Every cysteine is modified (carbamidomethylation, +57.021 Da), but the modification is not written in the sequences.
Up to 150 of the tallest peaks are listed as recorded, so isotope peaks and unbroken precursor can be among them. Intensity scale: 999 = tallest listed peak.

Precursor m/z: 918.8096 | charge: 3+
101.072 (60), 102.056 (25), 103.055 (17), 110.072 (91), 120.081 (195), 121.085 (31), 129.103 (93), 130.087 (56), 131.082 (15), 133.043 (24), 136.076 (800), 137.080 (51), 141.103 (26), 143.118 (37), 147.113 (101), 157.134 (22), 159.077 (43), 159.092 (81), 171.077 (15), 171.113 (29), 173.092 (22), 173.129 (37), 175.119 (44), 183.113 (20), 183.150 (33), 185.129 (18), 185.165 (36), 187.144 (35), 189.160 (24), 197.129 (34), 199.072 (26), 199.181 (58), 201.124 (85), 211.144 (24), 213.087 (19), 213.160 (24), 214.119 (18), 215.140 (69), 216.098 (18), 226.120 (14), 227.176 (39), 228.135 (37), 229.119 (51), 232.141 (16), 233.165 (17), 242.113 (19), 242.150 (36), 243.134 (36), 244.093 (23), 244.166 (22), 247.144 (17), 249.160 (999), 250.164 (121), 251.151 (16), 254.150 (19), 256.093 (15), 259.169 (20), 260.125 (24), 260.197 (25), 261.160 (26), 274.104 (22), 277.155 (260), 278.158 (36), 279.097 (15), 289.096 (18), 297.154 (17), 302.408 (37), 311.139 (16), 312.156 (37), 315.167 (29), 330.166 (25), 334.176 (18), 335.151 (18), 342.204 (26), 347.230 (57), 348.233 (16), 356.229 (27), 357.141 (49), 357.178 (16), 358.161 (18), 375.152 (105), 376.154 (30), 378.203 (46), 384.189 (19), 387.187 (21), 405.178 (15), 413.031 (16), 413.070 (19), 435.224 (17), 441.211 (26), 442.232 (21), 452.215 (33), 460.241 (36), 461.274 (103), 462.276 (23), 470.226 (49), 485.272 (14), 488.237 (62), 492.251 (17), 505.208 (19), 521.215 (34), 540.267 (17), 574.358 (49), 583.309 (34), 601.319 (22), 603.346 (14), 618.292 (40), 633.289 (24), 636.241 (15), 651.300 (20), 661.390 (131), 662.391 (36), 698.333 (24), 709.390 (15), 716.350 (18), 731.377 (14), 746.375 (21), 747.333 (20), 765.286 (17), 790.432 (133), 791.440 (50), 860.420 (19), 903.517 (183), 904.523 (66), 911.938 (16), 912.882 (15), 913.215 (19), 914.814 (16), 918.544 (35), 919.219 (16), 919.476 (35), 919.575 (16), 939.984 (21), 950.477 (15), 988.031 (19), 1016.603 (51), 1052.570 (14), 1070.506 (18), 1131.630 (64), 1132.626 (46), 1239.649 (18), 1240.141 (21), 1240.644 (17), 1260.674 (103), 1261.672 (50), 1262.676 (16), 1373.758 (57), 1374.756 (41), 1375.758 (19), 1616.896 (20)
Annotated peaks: y(1) 147.113, y(2) 260.197, y(3) 347.230, y(4) 461.274, y(5) 574.358, y(6) 661.390, y(7) 790.432, y(8) 903.517, y(9) 1016.603, y(10) 1131.630, y(11) 1260.674, y(12) 1373.758, y(17)++ 1052.570, y(21)++ 1239.649, b(2) 277.155, b(3) 378.203, b(4) 435.224, b(6) 651.300, y(1)-H2O 129.103, y(1)-NH3 130.087, b(6)-H2O 633.289, b(7)-H2O 746.375, a(2) 249.160, int(TG-CO) 131.082, int(TG) 159.077, int(SI-CO) 173.129, int(SI-H2O) 183.113, int(IT-CO) 187.144, int(IT-H2O) 197.129, int(IL-CO) 199.181, int(SI) 201.124, int(IT) 215.140, int(IL) 227.176, int(IN) 228.135, int(DI) 229.119, int(TGT-H2O) 242.113, int(LE) 243.134, int(GTD-H2O) 256.093, int(TGT) 260.125, int(GTD) 274.104, int(SIN-H2O) 297.154, int(TDI-H2O) 312.156, int(SIN) 315.167, int(TDI) 330.166, int(DIL) 342.204, int(K[+114.0429]L) 356.229, int(LED) 358.161, int(TGTD) 375.152, int(LDM[+15.9949]) 376.154, int(GTDI) 387.187, int(K[+114.0429]LE) 485.272, int(DM[+15.9949]K[+114.0429]) 505.208, int(LDM[+15.9949]K[+114.0429]) 618.292, E immonium 102.056, Y immonium 136.076, Y immonium isotope 137.080, a(2) isotope 250.164, b(2) isotope 278.158, y(3) isotope 348.233, y(4) isotope 462.276, y(6) isotope 662.391, y(7) isotope 791.440, y(8) isotope 904.523, y(10) isotope 1132.626, y(21)++ isotope 1240.141, y(21)++ 2nd isotope 1240.644, y(11) isotope 1261.672, y(11) 2nd isotope 1262.676, y(12) isotope 1374.756, y(12) 2nd isotope 1375.758
ID: YITGTDILDM[+15.9949]K[+114.0429]LEDILESINSIK, probability 99%
Elemental formula: C120H200N28O43S | Theoretical neutral mass: 2753.4045 Da | Intensity explained: 70% | Backbone bonds with an ion: 16 of 22 | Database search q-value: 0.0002 | Observed mass: 2753.407 Da | Stretches of unproven order: Y1-I2, T5-D6, I7-K11

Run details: Material from Homo sapiens was analysed. Conditions of this sample: strain: U2OS; material: cells; treatment: MG132 (proteasome inhibitor); dose: 10 µM; time: 4 h; medium: DMEM with 10% fetal bovine serum; extract: diGly (K-ε-GG) antibody enrichment; fraction: pool P1. Digestion of the proteins employed trypsin. Fragmentation was carried out by HCD, with Q Exactive as the instrument.